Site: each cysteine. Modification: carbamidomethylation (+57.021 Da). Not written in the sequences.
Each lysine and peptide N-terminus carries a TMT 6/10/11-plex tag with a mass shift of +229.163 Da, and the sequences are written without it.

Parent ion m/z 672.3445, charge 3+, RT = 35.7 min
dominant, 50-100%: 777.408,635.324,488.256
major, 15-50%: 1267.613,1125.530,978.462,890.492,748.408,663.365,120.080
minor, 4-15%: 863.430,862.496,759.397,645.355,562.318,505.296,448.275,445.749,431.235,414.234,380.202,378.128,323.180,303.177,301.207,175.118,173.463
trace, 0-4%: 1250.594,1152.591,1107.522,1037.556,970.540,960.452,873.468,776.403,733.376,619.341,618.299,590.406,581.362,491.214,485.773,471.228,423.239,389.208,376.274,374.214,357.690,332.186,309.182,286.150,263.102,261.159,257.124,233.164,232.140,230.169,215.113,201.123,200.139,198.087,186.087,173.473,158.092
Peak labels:
- 175.12: y1 +R
- 232.14: y2 +G
- 303.18: y3 +A
- 374.21: y4 +A
- 431.24: y5 +G
- 488.26: y6 +G
- 635.32: y7 +F
- 748.41: y8 +L
- 863.43: y9 +D
- 978.46: y10 +D
- 1125.53: y11 +F
- 301.21: b1 +A
- 448.28: b2 +F
- 505.30: b3 +G
- 562.32: b4 +G
- 663.37: b5 +T
- 777.41: b6 +N
- 890.49: b7 +I
- 1037.56: b8 +F
- 1152.59: b9 +D
- 1267.61: b10 +D
- 158.09: y1-NH3
- 215.11: y2-NH3
- 286.15: y3-NH3
- 471.23: y6-NH3
- 618.30: y7-NH3
- 960.45: y10-H2O
- 1107.52: y11-H2O
- 645.36: b5-H2O
- 759.40: b6-H2O
- 873.47: b7-NH3
- 1250.59: b10-NH3
- 862.50: a7
- 186.09: int. GGA
- 233.16: int. IF-CO
- 257.12: int. GGAA
- 261.16: int. IF
- 263.10: int. FD
- 378.13: int. FDD
- 491.21: int. IFDD
- 120.08: imm. F
- 230.17: whole tag
Shortlist:
- AFGGTNIFDDLFGGAAGR | almost certain, 99%
PTMs: only the fixed ones | Formula: C88[13C]4H136N23[15N]O27 | Mass error: +0.3 ppm | Bonds covered: 17 of 17 | Species: Chaetomium thermophilum | Observed mass: 2014.012 Da | Residues whose order the peaks leave open: none

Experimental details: Biological source: Thermochaetoides thermophila. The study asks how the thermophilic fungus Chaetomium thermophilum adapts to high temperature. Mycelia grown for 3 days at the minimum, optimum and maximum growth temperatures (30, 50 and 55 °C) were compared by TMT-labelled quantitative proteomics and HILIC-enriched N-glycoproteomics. Conditions of this sample: strain: CGMCC 3.17990; material: mycelium; medium: CCM medium; time: 3 days growth; temperature: 30, 50 and 55 °C mixed in one TMT set; fraction: 18. The protein sample was treated with trypsin for digestion. Instrument and fragmentation method: Q Exactive Plus, HCD.